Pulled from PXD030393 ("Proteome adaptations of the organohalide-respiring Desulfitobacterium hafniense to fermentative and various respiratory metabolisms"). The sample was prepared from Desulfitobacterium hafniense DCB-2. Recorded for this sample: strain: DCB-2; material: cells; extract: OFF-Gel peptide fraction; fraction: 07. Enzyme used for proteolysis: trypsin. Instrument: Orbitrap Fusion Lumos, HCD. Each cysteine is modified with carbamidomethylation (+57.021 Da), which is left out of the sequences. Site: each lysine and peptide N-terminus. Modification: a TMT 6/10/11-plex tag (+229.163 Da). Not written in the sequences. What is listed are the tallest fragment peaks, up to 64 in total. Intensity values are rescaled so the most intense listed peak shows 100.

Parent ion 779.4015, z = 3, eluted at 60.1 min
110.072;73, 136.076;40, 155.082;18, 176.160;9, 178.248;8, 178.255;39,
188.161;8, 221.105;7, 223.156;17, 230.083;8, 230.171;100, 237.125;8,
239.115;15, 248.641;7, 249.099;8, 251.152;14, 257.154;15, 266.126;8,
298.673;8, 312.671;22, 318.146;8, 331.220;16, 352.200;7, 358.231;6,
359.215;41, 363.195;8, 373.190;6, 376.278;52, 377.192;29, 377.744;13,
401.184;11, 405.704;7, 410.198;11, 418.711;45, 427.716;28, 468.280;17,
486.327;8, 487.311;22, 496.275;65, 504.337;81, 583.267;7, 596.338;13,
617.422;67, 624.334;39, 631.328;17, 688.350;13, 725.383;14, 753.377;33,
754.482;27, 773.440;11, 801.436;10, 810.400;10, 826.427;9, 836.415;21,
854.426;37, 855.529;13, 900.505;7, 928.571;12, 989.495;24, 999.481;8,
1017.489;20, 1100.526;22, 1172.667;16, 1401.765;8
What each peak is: 376.278 = y1 +K; 504.337 = y2 +Q; 617.422 = y3 +L; 754.482 = y4 +H; 377.744 = y4^2+; 855.529 = y5 +T; 1172.667 = y8 +PGY; 989.495 = y14^2+; 359.215 = b1 +E; 496.275 = b2 +H; 248.641 = b2^2+; 624.334 = b3 +Q; 312.671 = b3^2+; 753.377 = b4 +E; 377.192 = b4^2+; 854.426 = b5 +T; 427.716 = b5^2+; 1017.489 = b6 +Y; 486.327 = y2-H2O; 487.311 = y2-NH3; 836.415 = b5-H2O; 418.711 = b5-H2O^2+; 999.481 = b6-H2O; 1100.526 = b7-CH4SO; 331.220 = a1; 468.280 = a2; 596.338 = a3; 725.383 = a4; 826.427 = a5; 155.082 = PG internal; 221.105 = TH-H2O internal; 223.156 = HL-CO internal; 239.115 = TH internal; 251.152 = HL internal; 266.126 = HQ internal; 318.146 = PGY internal; 352.200 = THL internal; 110.072 = Imm-H; 136.076 = Imm-Y; 230.171 = intact tag
Best hit: EHQETYM(ox)PGYTHLQK (high)
Elemental formula: C98[13C]8H160N24[15N]2O31S | Calculated monoisotopic mass: 2335.1673 Da | Precursor error: +6.6 ppm | Matched intensity: 81% | Bonds covered: 12 of 14 | Organism: Desulfitobacterium hafniense | Precursor neutral mass: 2335.183 Da | Order taken from the database: P8-Y10